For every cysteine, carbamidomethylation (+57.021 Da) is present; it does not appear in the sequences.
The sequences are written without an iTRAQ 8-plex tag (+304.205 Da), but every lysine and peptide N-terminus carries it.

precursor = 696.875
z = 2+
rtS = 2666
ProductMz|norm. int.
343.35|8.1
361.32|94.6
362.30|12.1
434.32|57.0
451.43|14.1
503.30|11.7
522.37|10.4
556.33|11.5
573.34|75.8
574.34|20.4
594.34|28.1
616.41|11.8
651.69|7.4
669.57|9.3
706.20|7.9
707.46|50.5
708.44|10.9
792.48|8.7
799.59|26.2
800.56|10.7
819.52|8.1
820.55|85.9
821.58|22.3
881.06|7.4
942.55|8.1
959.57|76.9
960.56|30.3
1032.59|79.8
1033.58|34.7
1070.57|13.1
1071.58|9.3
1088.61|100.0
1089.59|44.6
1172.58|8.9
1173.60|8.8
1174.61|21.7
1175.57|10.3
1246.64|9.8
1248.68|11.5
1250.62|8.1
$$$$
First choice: ECIIPDVSR
P(correct): 99%
Chemical formula: C52[13C]7H101N16[15N]O19S
Monoisotopic mass: 1391.7386 Da
Intensity explained: 69%
Bond coverage: 5 of 8
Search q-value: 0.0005
Precursor neutral mass: 1391.735 Da
Stretches of unproven order: P5-D6, V7-R9
Assignments: y3-H2O (343.35); y3 (361.32); y3 iso1 (362.30); b1 (434.32); y5-NH3 (556.33); y5 (573.34); y5 iso1 (574.34); b2 (594.34); b3 (707.46); b3 iso1 (708.44); a4 (792.48); y7 (799.59); y7 iso1 (800.56); b4 (820.55); b4 iso1 (821.58); y8-NH3 (942.55); y8 (959.57); y8 iso1 (960.56); b6 (1032.59); b6 iso1 (1033.58)

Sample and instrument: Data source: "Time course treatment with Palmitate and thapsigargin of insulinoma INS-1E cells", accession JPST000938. The sample was taken from Rattus rattus. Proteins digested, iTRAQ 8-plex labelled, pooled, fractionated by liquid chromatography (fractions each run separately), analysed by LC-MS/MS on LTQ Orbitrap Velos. Protease used: trypsin. These are CID spectra acquired on LTQ Orbitrap Velos. Expect fragment mass errors of up to 0.5 m/z.